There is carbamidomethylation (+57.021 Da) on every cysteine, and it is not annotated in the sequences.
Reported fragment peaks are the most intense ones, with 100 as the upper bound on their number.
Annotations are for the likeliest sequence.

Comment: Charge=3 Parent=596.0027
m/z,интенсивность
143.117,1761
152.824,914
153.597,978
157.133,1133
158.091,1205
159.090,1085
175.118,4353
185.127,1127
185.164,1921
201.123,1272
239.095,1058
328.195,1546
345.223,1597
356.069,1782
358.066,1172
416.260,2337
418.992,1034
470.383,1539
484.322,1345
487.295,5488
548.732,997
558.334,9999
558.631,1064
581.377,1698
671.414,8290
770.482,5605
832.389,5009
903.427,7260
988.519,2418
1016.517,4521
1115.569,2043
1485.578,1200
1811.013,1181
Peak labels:
y(1) +R: 175.118
y(3) +GL: 345.223
y(4) +A: 416.260
y(5) +A: 487.295
y(6) +A: 558.334
y(7) +L: 671.414
y(8) +V: 770.482
b(7): 832.389
b(8) +A: 903.427
b(9) +I: 1016.517
b(10) +V: 1115.569
y(1)-NH3: 158.091
y(3)-NH3: 328.195
a(9): 988.519
internal AI-CO: 157.133
internal AI: 185.127
Suggested sequence: LRDGQFDAIVLAAAGLR (almost certain)
Modifications: none | Monoisotopic mass: 1784.9897 Da | Precursor error: -1.9 ppm | Matched intensity: 74% | Neutral mass: 1784.986 Da | Stretches of unproven order: L1-D7, G15-L16

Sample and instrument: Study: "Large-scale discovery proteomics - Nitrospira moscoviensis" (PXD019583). The specimen is from Nitrospira moscoviensis. Experimental condition: run type: fraction series; strain: M-1; genome: NZ_CP011801.1; material: cells; medium: NOB mineral salts medium with nitrite; setting: membrane bioreactor, steady state; extract: soluble protein fraction, high pH reversed-phase fractionated; fraction: high pH fraction 7. The enzyme used for digestion was trypsin. Analysis was carried out on Q Exactive.